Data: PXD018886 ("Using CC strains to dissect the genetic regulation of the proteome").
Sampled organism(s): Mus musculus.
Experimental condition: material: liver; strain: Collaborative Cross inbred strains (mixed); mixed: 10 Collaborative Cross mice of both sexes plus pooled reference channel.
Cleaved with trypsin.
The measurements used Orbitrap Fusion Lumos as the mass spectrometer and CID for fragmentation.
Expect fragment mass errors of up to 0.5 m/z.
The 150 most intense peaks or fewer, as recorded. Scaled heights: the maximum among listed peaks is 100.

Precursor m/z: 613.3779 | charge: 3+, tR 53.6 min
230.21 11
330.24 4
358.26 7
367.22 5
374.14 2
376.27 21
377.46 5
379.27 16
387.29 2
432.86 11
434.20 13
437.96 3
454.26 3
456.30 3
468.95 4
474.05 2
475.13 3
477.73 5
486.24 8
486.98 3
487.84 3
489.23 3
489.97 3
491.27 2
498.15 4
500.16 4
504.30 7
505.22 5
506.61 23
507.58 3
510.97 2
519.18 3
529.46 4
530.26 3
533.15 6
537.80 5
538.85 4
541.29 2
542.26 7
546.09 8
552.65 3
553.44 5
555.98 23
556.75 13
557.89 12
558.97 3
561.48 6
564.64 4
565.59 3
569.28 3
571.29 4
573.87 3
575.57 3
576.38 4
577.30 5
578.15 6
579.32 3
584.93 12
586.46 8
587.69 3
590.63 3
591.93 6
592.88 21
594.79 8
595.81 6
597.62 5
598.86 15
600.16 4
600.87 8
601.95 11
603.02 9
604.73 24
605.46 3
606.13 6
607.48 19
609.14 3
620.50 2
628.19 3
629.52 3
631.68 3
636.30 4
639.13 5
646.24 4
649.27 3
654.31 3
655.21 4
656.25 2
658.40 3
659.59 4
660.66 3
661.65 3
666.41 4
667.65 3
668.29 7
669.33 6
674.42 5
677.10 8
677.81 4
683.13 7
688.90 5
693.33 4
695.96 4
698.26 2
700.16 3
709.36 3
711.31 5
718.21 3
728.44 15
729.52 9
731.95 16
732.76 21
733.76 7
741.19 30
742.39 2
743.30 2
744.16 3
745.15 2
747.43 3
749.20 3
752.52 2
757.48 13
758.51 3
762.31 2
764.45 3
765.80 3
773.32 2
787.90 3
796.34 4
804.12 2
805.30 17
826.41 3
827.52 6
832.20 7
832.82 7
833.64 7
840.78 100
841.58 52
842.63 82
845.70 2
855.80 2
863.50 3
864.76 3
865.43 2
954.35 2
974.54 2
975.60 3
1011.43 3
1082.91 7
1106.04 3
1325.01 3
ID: [TMT6plex]-QQLEVFMK[TMT6plex]K[TMT6plex] (prob. 0.99)
Modifications: a TMT 6/10/11-plex tag on the N-terminus, a TMT 6/10/11-plex tag on K8 and a TMT 6/10/11-plex tag on K9 | Calculated monoisotopic mass: 1837.1104 Da | Share of listed intensity explained: 18% | Backbone bonds with an ion: 6 of 8 | Residues the ladder does not order: L3-E4, M7-K8
Interpreted peaks: 376.27 is y1, 377.46 is y1+i, 432.86 is y3^2, 486.24 is b2, 506.61 is y4^2, 555.98 is y5^2, 607.48 is parent-H2O^3, 677.10 is y7^2, 728.44 is b4, 729.52 is b4+i, 731.95 is b8^2 or y8-H2O^2, 741.19 is y8^2, 827.52 is b5, 974.54 is b6